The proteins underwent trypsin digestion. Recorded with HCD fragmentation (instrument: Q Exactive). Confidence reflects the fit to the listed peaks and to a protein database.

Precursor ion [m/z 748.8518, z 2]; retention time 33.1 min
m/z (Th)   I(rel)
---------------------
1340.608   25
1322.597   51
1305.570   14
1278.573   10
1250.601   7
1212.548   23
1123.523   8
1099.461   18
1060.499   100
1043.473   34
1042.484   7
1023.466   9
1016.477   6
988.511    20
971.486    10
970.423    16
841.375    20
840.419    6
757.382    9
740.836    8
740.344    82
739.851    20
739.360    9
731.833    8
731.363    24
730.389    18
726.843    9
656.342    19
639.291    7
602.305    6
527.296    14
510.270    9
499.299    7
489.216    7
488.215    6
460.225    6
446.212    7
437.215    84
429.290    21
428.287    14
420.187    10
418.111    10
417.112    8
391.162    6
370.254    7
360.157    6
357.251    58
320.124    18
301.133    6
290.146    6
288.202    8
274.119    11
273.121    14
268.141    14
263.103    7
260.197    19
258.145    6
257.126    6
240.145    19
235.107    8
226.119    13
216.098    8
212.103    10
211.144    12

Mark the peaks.
| m/z | ion |
|---|---|
| 290.146 | y(2) |
| 437.215 | y(3) |
| 841.375 | y(7) |
| 970.423 | y(8) |
| 1099.461 | y(9) |
| 1212.548 | y(10) |
| 1340.608 | y(11) |
| 527.296 | b(4) |
| 656.342 | b(5) |
| 1060.499 | b(9) |
| 1322.597 | b(11) |
| 273.121 | y(2)-NH3 |
| 420.187 | y(3)-NH3 |
| 268.141 | b(2)-NH3 |
| 510.270 | b(4)-NH3 |
| 1042.484 | b(9)-H2O |
| 1043.473 | b(9)-NH3 |
| 1305.570 | b(11)-NH3 |
| 499.299 | a(4) |
| 739.851 | p-H2O²⁺ |
| 740.344 | p-NH3²⁺ |
| 235.107 | internal DF-CO |
| 263.103 | internal DF |

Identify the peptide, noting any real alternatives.
  RQIEETTSDFDR (0.99)

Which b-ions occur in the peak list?
b4, b5, b9 and b11.